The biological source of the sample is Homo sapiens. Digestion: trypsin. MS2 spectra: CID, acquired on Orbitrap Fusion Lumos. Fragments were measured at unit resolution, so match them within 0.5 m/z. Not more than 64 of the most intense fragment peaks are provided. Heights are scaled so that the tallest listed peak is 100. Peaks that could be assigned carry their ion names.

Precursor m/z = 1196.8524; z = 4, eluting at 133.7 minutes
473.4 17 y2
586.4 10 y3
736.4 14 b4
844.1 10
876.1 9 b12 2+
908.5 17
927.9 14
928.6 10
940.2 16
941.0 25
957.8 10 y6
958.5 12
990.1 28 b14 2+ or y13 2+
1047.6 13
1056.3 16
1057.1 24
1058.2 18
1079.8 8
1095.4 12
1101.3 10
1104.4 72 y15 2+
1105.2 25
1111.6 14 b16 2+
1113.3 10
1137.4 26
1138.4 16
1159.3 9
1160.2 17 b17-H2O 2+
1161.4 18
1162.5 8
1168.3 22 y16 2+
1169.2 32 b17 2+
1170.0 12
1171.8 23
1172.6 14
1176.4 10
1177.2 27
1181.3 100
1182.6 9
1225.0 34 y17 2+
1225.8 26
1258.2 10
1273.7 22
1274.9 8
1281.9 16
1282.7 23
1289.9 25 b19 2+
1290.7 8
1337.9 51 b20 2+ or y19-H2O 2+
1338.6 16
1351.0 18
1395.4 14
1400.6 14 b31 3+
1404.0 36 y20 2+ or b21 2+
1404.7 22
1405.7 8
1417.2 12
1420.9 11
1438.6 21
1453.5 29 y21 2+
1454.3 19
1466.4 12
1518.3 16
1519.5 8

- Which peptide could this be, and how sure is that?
  [TMT6plex]-YITEPEM[Oxidation]VFEEHEVNEDIQPMTAFESEK[TMT6plex]EIELPK[TMT6plex]
How sure: 98%

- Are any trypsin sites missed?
  1; cleavage was missed after K28.